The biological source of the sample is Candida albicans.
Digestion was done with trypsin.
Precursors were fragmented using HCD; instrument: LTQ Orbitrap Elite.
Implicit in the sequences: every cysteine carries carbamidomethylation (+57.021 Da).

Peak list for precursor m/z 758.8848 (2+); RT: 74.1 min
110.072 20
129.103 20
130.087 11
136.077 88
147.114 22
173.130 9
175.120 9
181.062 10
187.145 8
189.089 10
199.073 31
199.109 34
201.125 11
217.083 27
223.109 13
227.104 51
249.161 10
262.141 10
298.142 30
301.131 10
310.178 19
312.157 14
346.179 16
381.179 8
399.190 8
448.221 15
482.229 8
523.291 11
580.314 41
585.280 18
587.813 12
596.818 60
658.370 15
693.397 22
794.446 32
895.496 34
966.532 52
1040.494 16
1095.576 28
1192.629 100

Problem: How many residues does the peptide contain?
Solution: Peptide length = 12 residues.

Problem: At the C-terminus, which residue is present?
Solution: Lysine (K)

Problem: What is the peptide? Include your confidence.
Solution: ISYLNNNIHWDK
How sure: almost certain, 99%

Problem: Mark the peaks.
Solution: 110.072 -> imm. H, 129.103 -> y(1)-H2O, 130.087 -> y(1)-NH3, 136.077 -> imm. Y, 147.114 -> y(1), 173.130 -> a(2), 201.125 -> b(2), 262.141 -> y(2), 346.179 -> b(3)-H2O, 448.221 -> y(3), 585.280 -> y(4), 1040.494 -> y(8)